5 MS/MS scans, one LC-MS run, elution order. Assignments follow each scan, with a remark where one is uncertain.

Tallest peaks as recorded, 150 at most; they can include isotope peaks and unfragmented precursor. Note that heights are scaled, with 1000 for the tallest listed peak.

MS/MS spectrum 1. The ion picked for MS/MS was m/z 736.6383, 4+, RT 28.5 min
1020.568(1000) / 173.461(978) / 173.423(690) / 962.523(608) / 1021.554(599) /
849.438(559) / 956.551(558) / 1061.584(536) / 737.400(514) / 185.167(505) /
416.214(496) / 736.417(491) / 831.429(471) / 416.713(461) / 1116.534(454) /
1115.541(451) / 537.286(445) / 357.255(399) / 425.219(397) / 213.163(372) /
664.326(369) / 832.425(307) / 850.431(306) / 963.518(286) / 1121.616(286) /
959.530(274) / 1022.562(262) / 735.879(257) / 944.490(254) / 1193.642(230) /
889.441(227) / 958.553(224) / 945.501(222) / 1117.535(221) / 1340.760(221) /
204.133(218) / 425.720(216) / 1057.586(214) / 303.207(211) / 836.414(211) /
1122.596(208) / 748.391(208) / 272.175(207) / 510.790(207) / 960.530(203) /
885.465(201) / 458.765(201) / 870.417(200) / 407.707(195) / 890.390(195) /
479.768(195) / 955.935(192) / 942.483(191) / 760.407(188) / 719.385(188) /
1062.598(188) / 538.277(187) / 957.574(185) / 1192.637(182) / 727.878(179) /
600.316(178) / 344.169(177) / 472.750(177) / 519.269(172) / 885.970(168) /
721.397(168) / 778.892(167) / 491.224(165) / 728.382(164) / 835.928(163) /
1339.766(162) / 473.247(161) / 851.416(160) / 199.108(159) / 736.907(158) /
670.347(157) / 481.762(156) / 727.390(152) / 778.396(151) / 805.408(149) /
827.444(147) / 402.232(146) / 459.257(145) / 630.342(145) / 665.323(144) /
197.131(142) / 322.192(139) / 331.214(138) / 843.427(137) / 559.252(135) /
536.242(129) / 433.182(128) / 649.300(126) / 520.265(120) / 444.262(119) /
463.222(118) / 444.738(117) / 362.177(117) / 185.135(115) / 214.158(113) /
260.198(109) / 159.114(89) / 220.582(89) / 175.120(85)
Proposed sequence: IAHTNPNTLVIVDN[Deamidated]TFATPYM[Oxidation]QKPLK, fairly confident
Mods: deamidation on N14 and oxidation on M21; Theoretical neutral mass: 2942.5212 Da; Cleavages seen: 15 of 25; Source protein: L-methionine gamma-lyase (FN1419, Q8RDT4)
Matched peaks:
260.20  y2
357.26  y3
1020.57  y8
510.79  y8++
1121.62  y9
1192.64  y10
670.35  y11++
778.40  y13++
519.27  y13+++
835.93  y14++
885.47  y15++
322.19  b3
537.29  b5
748.39  b7
849.44  b8
425.22  b8++
962.52  b9
481.76  b9++
1061.58  b10
520.27  b5-NH3
831.43  b8-H2O
416.21  b8-H2O++
944.49  b9-H2O
472.75  b9-H2O++
362.18  int(TPY)
416.71  b8-H2O++ iso1
425.72  b8++ iso1
778.89  y13++ iso1
832.43  b8-H2O iso1
885.97  y15++ iso1
945.50  b9-H2O iso1
963.52  b9 iso1
1193.64  y10 iso1

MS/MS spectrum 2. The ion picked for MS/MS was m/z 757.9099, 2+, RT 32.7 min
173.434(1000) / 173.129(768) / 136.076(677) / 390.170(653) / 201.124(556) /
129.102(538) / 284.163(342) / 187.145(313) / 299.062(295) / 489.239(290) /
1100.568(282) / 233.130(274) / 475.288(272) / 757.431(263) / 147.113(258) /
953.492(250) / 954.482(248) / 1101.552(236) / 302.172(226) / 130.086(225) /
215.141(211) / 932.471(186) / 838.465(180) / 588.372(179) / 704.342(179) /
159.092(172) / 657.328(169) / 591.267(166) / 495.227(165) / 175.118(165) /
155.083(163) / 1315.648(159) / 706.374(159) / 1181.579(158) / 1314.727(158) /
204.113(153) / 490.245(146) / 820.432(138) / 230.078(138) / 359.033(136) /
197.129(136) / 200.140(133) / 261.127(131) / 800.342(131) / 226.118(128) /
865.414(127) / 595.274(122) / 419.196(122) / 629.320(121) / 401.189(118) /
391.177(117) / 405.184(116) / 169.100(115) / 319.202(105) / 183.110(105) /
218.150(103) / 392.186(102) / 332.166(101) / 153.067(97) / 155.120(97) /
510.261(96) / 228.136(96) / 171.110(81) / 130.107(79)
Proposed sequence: TVTLFDSYIK[Formyl]TAK, fairly confident
Mods: formylation on K10; Theoretical neutral mass: 1513.8028 Da; Cleavages seen: 10 of 12; Source protein: Phosphoglycerate kinase (pgk, Q8RFN7)
Matched peaks:
147.11  y1
218.15  y2
319.20  y3
475.29  y4
588.37  y5
838.47  y7
953.49  y8
1100.57  y9
201.12  b2
302.17  b3
129.10  y1-H2O
130.09  y1-NH3
200.14  y2-H2O
183.11  b2-H2O
284.16  b3-H2O
173.13  a2
136.08  imm(Y)
130.11  y1-H2O iso1

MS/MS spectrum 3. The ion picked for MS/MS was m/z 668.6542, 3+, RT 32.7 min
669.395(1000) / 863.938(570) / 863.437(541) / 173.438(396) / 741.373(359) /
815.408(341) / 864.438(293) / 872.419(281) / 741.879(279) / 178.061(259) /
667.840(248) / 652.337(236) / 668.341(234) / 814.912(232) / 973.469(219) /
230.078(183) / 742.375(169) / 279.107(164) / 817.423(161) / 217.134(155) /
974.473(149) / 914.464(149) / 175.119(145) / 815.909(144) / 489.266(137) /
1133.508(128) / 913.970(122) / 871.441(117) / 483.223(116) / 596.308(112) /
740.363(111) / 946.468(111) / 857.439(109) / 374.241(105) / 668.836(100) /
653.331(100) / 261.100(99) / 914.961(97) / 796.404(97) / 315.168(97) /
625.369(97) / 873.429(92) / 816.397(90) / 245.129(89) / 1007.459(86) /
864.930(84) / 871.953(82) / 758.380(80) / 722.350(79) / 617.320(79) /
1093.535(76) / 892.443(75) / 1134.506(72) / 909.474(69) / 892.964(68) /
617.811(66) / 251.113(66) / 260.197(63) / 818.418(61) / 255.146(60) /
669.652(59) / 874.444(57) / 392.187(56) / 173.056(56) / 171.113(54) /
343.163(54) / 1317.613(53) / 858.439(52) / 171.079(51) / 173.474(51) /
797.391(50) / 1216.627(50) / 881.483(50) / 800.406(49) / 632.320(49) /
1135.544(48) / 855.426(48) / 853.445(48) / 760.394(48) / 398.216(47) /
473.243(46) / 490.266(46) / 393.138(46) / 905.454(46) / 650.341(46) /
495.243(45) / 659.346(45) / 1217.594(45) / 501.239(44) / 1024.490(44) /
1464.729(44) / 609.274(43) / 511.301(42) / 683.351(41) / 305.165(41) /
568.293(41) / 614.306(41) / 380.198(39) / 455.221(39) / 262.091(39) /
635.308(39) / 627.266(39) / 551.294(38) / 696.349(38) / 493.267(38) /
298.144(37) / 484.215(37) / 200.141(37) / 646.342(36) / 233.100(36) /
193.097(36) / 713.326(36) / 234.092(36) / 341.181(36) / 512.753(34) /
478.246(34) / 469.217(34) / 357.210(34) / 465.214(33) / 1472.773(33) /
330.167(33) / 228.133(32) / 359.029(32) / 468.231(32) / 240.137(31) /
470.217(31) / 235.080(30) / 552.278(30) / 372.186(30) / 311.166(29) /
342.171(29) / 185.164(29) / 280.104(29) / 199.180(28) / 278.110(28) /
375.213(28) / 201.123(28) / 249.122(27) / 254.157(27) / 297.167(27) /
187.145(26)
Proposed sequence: N[Deamidated]GGLGTISGIC[Carbamidomethyl]TGYYDNLK, confident
Mods: deamidation on N1 and carbamidomethylation on C11; Theoretical neutral mass: 2002.9306 Da; Cleavages seen: 14 of 18; Source protein: Oxidoreductase, 2-nitropropane dioxygenase family protein (HMPREF0397_0307, D5RAS2)
Matched peaks:
260.20  y2
374.24  y3
489.27  y4
652.34  y5
815.41  y6
872.42  y7
973.47  y8
1133.51  y9
173.06  b2
230.08  b3
343.16  b4
501.24  b6
614.31  b7
758.38  b9
871.44  b10
357.21  y3-NH3
635.31  y5-NH3
797.39  y6-H2O
483.22  b6-H2O
484.22  b6-NH3
596.31  b7-H2O
683.35  b8-H2O
740.36  b9-H2O
853.45  b10-H2O
315.17  a4
228.13  int(GGL)
490.27  y4 iso1
873.43  y7 iso1
974.47  y8 iso1
1134.51  y9 iso1

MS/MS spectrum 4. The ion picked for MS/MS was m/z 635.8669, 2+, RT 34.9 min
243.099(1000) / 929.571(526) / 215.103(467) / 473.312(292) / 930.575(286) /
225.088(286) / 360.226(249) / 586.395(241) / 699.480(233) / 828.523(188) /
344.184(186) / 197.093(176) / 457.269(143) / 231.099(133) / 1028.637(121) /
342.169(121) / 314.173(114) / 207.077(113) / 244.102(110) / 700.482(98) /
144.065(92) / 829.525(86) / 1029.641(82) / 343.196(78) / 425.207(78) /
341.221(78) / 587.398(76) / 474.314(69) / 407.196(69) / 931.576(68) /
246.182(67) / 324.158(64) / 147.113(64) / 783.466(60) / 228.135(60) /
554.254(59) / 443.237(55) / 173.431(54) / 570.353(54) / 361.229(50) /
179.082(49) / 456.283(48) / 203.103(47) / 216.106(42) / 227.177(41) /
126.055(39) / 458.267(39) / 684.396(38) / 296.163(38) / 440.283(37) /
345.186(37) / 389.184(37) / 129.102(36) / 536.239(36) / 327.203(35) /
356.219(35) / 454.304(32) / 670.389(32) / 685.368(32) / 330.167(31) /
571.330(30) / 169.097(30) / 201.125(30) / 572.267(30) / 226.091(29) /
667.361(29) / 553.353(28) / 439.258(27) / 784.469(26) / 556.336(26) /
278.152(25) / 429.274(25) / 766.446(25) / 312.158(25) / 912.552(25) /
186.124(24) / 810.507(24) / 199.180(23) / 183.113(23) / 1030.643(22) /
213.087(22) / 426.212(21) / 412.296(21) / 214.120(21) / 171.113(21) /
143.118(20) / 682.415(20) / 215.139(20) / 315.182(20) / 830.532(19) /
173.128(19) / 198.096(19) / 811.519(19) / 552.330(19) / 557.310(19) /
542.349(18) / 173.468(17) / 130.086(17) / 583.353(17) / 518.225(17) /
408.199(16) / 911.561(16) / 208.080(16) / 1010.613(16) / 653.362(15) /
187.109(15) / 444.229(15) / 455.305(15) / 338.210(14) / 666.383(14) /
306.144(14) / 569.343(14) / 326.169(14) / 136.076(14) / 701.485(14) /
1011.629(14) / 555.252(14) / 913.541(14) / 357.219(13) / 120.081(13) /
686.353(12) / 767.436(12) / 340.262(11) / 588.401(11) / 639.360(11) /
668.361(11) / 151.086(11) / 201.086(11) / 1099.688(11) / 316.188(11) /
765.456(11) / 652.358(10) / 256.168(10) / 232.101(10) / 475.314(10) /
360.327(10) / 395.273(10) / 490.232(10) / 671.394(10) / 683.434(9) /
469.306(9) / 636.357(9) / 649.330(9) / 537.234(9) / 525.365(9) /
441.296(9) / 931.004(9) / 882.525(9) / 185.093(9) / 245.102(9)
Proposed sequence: [Acetyl]-EAVTEIILNVK, leaning
Matched peaks:
147.11  y1
246.18  y2
360.23  y3
473.31  y4
586.40  y5
699.48  y6
828.52  y7
929.57  y8
1028.64  y9
1099.69  y10
243.10  b2
342.17  b3
129.10  y1-H2O
130.09  y1-NH3
343.20  y3-NH3
456.28  y4-NH3
810.51  y7-H2O
911.56  y8-H2O
912.55  y8-NH3
225.09  b2-H2O
324.16  b3-H2O
425.21  b4-H2O
554.25  b5-H2O
144.07  a1
215.10  a2
314.17  a3
143.12  int(AV-CO)
171.11  int(AV)
173.13  int(VT-CO)
183.11  int(VT-H2O)
186.12  int(NV-CO)
199.18  int(II-CO)
201.13  int(VT)
203.10  int(TE-CO)
213.09  int(TE-H2O)
214.12  int(NV)
227.18  int(II)
228.14  int(LN)
231.10  int(TE)
312.16  int(VTE-H2O)
327.20  int(LNV)
330.17  int(VTE)
338.21  int(EII-H2O)
340.26  int(IIL)
341.22  int(ILN)
344.18  int(TEI)
356.22  int(EII)
454.30  int(IILN)
457.27  int(TEII)
469.31  int(EIIL)
216.11  a2 iso1
226.09  b2-H2O iso1
232.10  int(TE) iso1
244.10  b2 iso1
245.10  b2 iso2
345.19  int(TEI) iso1
357.22  int(EII) iso1
361.23  y3 iso1
426.21  b4-H2O iso1
455.31  int(IILN) iso1
474.31  y4 iso1
475.31  y4 iso2
587.40  y5 iso1
588.40  y5 iso2
700.48  y6 iso1
701.49  y6 iso2
829.53  y7 iso1
830.53  y7 iso2
930.58  y8 iso1
931.58  y8 iso2
1029.64  y9 iso1
1030.64  y9 iso2

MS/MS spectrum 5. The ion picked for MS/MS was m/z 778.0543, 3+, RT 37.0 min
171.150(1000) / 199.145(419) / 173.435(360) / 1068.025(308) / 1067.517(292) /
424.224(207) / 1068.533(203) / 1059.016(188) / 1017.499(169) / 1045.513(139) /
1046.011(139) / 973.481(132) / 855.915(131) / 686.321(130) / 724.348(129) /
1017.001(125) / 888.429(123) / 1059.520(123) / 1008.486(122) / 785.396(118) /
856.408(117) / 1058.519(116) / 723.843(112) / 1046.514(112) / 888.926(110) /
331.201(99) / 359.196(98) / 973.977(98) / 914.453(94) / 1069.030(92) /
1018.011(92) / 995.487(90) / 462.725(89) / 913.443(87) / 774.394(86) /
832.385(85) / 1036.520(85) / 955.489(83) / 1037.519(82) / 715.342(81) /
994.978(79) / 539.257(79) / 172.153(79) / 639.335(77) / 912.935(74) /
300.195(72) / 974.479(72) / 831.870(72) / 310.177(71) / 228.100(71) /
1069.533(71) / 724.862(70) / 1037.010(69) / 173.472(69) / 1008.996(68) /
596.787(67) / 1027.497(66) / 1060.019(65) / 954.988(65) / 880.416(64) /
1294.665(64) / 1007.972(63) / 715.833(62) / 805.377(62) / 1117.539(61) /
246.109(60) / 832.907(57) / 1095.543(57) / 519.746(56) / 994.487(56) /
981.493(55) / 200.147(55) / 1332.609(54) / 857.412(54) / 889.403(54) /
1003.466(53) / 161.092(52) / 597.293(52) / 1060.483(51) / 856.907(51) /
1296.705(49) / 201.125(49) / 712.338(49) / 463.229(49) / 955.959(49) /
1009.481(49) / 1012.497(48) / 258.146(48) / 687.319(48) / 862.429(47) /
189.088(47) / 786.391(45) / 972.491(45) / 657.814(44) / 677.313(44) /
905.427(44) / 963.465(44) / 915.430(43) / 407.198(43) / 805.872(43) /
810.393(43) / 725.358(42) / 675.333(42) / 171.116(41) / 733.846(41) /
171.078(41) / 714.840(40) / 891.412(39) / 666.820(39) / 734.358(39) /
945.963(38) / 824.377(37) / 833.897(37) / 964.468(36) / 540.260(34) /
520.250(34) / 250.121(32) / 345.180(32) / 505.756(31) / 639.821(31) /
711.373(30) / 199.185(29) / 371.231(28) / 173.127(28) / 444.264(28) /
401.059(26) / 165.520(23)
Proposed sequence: unknown

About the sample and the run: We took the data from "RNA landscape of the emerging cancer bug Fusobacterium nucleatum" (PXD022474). Biological source: Fusobacterium nucleatum subsp. nucleatum ATCC 23726. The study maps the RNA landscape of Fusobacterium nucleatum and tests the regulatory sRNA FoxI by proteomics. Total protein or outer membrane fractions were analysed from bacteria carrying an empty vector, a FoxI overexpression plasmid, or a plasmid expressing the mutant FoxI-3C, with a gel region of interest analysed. Proteins alkylated, acetone precipitated and trypsin digested; peptides desalted and analysed by nano LC-MS/MS on an Orbitrap Fusion with PicoView ion source. Sample conditions: strain: ATCC 23726. The enzyme used for digestion was trypsin. Mass spectrometer Orbitrap Fusion, fragmentation HCD.